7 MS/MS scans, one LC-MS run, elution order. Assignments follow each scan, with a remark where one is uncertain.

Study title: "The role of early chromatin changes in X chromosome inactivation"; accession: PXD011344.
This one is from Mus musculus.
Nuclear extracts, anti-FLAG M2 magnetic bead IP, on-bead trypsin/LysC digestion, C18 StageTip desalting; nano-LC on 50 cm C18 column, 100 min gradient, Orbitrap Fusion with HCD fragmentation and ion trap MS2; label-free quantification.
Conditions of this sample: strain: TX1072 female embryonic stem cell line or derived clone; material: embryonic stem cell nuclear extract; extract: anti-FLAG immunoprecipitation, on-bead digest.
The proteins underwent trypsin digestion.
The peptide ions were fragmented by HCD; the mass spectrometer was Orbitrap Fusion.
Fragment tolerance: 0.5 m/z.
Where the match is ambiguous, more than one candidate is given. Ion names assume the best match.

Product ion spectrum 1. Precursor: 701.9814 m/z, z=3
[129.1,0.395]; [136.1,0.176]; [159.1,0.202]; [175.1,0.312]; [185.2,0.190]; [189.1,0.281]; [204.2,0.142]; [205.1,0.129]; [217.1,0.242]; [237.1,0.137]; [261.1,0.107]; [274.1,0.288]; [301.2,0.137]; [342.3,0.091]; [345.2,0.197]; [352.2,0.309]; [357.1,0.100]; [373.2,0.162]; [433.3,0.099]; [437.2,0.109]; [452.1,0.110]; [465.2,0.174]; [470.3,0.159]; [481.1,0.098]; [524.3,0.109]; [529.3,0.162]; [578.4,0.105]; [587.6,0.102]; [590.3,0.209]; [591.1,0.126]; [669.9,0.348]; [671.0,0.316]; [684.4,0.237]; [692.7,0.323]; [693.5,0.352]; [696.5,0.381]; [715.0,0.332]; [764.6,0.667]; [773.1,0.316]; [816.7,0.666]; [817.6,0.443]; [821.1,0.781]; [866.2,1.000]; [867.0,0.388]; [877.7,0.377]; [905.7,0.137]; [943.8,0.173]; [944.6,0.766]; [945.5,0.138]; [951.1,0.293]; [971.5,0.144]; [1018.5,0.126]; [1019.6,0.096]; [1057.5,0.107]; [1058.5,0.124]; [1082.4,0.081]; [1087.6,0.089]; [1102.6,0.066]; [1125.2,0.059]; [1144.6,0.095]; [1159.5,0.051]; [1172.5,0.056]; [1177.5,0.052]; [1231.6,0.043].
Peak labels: 175.1 [y1 +R], 452.1 [y3 +YN], 773.1 [y12^2], 816.7 [y13^2 +S], 866.2 [y14^2 +V], 943.8 [y16^2 +GV], 217.1 [b2 +SE], 274.1 [b3 +G], 373.2 [b4 +V], 590.3 [y4-H2O], 189.1 [a2], 345.2 [a4], 136.1 [immonium Y]
Peptide call: SEGVVSGEDYEEVDRYNR isolated at M+1
Conf.: 0.90
Bond coverage: 7 of 17
Protein's organism: Mus musculus
Observed mass: 2102.922 Da (M+1 peak)

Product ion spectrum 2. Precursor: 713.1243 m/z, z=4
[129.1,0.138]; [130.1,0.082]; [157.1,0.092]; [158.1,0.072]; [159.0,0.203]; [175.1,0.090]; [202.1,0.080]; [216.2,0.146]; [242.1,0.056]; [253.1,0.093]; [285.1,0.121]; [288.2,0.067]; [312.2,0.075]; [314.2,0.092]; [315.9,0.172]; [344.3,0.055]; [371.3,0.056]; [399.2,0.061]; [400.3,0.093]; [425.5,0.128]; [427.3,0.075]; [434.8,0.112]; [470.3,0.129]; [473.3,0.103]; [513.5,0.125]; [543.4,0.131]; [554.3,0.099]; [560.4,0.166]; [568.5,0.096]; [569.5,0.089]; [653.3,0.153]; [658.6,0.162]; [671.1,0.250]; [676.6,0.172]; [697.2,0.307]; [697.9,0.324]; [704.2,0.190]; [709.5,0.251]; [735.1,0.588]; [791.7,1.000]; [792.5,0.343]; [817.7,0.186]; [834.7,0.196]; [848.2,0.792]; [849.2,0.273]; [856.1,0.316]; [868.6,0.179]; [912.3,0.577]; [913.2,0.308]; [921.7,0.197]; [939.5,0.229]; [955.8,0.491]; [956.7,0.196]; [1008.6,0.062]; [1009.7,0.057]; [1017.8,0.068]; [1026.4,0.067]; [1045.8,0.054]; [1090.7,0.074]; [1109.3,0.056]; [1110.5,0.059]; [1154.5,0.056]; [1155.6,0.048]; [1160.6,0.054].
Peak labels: 671.1 [y10^2], 735.1 [y11^2 +Q], 791.7 [y12^2 +L], 848.2 [y13^2 +L], 912.3 [y14^2 +Q], 955.8 [y15^2 +S], 704.2 [y17^3 +QA], 312.2 [b3 +SSH], 425.5 [b4 +I], 554.3 [b5 +E], 653.3 [b6 +V], 868.6 [b8 +SQ], 434.8 [b8^2], 939.5 [b9 +A], 470.3 [b9^2], 1026.4 [b10 +S], 1154.5 [b11 +Q], 427.3 [y3-NH3], 1008.6 [b10-H2O], 175.1 [b2 or y1], 1155.6 [b11 13C]
Peptide call: SSHIEVSQASQLLQQQQQQQQLRR isolated at M+1
Conf.: 0.65
Lower-ranked matches: SSHIEVSQASQLLQQQQ(+0.98)QQQQLRR, 0.05
The 1 Da shift has two readings: isotope or deamidation.
Observed mass: 2848.468 Da (M+1 peak)

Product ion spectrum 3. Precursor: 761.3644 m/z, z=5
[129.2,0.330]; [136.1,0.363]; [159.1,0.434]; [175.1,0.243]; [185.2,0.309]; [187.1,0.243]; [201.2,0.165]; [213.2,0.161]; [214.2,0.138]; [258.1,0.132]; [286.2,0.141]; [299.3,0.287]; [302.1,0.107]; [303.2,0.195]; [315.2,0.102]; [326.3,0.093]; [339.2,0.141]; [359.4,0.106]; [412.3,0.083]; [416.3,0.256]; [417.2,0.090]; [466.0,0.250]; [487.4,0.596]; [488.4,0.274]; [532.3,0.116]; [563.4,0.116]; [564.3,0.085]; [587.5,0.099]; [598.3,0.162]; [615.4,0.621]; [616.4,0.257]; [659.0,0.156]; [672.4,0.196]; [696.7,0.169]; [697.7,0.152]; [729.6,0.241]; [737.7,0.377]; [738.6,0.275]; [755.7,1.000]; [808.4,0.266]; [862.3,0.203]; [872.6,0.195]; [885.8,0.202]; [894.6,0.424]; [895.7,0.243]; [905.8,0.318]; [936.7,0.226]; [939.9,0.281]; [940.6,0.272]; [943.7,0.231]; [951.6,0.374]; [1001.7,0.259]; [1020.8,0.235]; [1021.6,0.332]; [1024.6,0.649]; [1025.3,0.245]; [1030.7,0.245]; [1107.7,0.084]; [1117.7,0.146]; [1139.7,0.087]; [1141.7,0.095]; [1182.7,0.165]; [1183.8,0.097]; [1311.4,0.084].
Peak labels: 175.1 [y1 +R], 303.2 [y2 +Q], 416.3 [y3 +L], 487.4 [y4 +A], 615.4 [y5 +Q], 872.6 [y8 +ASV], 951.6 [y17^2], 905.8 [y24^3], 187.1 [b2 +DA], 302.1 [b3 +D], 532.3 [b5 +ET], 939.9 [b24^3], 286.2 [y2-NH3], 598.3 [y5-NH3], 672.4 [b17^3 or y18^3], 894.6 [y16^2 or b15^2], 136.1 [immonium Y], 159.1 [immonium W], 417.2 [y3 13C], 616.4 [y5 13C]
Peptide call: DADETKEWIEEKNQALNTDNYGHDLASVQALQR isolated at M+1
Conf.: 0.60
Lower-ranked matches: DADETKEWIEEKN(+0.98)QALNTDNYGHDLASVQALQR, 0.10; DADETKEWIEEKNQ(+0.98)ALNTDNYGHDLASVQALQR, 0.05; DADETKEWIEEKNQALN(+0.98)TDNYGHDLASVQALQR, 0.05
Protein's organism: Mus musculus
Observed mass: 3801.786 Da (M+1 peak)

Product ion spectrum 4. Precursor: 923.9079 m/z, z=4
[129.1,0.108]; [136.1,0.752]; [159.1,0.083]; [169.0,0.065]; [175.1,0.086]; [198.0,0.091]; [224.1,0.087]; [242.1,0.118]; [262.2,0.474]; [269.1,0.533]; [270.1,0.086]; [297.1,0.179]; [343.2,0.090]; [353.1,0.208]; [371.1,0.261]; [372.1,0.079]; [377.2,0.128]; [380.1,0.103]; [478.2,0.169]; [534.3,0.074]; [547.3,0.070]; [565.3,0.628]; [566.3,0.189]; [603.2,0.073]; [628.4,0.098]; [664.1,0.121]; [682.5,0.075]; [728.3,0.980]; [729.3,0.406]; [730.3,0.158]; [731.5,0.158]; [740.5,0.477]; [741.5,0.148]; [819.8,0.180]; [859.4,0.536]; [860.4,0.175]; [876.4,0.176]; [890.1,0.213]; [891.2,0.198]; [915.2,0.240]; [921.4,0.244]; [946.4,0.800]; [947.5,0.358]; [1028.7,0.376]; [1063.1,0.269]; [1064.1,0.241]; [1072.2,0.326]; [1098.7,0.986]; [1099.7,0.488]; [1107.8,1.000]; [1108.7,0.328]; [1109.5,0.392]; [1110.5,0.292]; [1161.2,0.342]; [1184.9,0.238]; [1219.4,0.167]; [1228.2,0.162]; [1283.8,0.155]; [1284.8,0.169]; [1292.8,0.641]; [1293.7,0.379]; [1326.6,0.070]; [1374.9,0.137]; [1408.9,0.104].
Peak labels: 175.1 [y1 +R], 262.2 [y2 +S], 377.2 [y3 +D], 478.2 [y4 +T], 565.3 [y5 +S], 728.3 [y6 +Y], 859.4 [y7 +M], 946.4 [y8 +S], 1109.5 [y9 +Y], 740.5 [y13^2], 169.0 [b2 +AD(-18.01)], 297.1 [b4 +GA], 1028.7 [b19^2], 1072.2 [b20^2 +S], 1107.8 [b21^2 +A], 1228.2 [b24^2 +PGS], 1292.8 [b25^2 +E], 547.3 [y5-H2O], 380.1 [b5-H2O], 1063.1 [b20-H2O^2], 1098.7 [b21-H2O^2], 1283.8 [b25-H2O^2], 1408.9 [b27-H2O^2], 198.0 [a3], 269.1 [a4], 136.1 [immonium Y], 566.3 [y5 13C], 729.3 [y6 13C], 860.4 [y7 13C], 947.5 [y8 13C], 1110.5 [y9 13C]
Peptide call: AD(-18.01)GATSDDLDLHDDRLSYLSAPGSEYSMYSTDSR
Conf.: 0.55
Observed mass: 3691.602 Da

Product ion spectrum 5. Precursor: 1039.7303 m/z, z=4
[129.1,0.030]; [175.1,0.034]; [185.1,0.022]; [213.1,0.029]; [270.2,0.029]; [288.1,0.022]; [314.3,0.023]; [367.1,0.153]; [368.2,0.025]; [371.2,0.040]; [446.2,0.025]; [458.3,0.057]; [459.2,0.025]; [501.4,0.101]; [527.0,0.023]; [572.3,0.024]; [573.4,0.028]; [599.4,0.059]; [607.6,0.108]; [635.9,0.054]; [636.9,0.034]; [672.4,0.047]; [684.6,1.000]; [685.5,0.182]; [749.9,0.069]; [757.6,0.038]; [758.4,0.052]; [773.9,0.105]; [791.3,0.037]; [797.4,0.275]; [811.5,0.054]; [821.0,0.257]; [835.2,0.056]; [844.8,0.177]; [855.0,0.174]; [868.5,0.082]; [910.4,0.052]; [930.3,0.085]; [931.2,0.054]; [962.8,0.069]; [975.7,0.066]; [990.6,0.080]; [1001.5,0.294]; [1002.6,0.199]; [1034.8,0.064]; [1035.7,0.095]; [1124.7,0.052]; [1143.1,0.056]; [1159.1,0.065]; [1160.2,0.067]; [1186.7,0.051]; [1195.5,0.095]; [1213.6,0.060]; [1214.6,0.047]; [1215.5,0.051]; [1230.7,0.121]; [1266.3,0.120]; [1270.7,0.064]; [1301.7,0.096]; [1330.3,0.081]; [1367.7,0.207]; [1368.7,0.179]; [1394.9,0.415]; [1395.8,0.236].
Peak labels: 175.1 [y1 +R], 288.1 [y2 +L], 458.3 [y4 +GL], 573.4 [y5 +D], 672.4 [y6 +V], 1001.5 [y9 +PCE], 501.4 [y9^2], 1213.6 [y11 +PD], 607.6 [y11^2], 1270.7 [y12 +G], 635.9 [y12^2], 1367.7 [y13 +P], 684.6 [y13^2], 371.2 [b3 +RVD], 599.4 [b5 +ID], 990.6 [b8 +EFD], 797.4 [b20^3], 1230.7 [b21^2 +A], 821.0 [b21^3], 1266.3 [b22^2 +A], 1301.7 [b23^2 +A], 1330.3 [b24^2 +G], 1394.9 [b25^2 +E], 930.3 [b25^3], 270.2 [y2-H2O], 1215.5 [b10-H2O], 1195.5 [b20^2 or y11-H2O], 1002.6 [y9 13C], 1214.6 [y11 13C], 1368.7 [y13 13C]
Peptide call: RVDIDEFDENKFVDEHEEAAAAAGEPGPDPCEVDGLLR isolated at M+1
Conf.: 0.95
Lower-ranked matches: RVDIDEFDEN(+0.98)KFVDEHEEAAAAAGEPGPDPCEVDGLLR, 0.05
The 1 Da shift has two readings: isotope or deamidation.
Bond coverage: 17 of 37
Protein's organism: Mus musculus
Observed mass: 4154.892 Da (M+1 peak)

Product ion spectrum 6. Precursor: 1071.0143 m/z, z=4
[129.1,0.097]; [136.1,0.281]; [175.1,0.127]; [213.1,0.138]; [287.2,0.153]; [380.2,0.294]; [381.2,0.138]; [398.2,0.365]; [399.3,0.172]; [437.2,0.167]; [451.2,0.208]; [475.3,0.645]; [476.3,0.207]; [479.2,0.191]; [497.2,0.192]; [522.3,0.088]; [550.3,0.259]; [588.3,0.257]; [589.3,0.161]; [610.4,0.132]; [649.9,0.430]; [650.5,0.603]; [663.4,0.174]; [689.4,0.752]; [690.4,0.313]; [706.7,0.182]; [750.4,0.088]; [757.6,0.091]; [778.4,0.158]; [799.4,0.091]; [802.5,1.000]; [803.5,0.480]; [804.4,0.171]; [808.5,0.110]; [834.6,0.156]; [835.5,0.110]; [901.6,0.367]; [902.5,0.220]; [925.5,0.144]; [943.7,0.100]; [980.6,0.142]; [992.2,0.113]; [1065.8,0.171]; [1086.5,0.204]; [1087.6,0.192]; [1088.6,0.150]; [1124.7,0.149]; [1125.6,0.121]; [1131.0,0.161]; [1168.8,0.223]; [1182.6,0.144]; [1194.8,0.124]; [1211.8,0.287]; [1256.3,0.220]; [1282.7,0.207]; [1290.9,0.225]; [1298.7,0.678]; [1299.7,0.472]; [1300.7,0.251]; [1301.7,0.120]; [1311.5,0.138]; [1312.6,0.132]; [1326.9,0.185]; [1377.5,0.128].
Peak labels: no ion series assigned
Peptide call: no confident match
Observed mass: 4280.028 Da

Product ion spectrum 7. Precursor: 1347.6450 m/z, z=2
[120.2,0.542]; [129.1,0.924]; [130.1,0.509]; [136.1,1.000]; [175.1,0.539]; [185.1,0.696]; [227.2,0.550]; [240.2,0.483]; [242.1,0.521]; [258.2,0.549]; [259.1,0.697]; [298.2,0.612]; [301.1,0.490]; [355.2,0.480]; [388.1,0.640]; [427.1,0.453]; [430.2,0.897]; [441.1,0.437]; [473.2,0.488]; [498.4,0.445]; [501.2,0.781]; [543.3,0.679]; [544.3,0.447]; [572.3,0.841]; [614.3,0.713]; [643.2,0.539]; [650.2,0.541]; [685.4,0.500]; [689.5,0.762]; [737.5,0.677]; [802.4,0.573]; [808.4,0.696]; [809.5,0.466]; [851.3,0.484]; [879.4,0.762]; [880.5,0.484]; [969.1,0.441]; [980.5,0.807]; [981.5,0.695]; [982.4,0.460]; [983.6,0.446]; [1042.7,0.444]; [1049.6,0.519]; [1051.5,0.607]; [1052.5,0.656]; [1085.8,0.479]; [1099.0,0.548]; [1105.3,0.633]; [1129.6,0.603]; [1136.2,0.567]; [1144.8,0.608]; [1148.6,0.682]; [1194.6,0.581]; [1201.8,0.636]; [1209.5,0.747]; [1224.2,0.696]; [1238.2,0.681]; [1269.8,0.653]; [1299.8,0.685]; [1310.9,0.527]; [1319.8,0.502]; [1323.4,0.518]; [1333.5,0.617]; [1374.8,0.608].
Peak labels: 650.2 [y6], 737.5 [y7 +S], 808.4 [y8 +A], 879.4 [y9 +A], 980.5 [y10 +T], 1051.5 [y11 +A], 258.2 [b2 +EK], 129.1 [y1-H2O], 240.2 [b2-H2O], 120.2 [immonium F], 136.1 [immonium Y], 809.5 [y8 13C], 880.5 [y9 13C]
Peptide call: EKLCYVALGFEQEMATAASSSSLEK isolated at M+2
Conf.: 0.50
Lower-ranked matches: EKLCYVALGFEQ(+0.98)EMATAASSSSLEK isolated at M+1, 0.10
The 1 Da shift has two readings: isotope or deamidation.
Observed mass: 2693.275 Da (M+2 peak)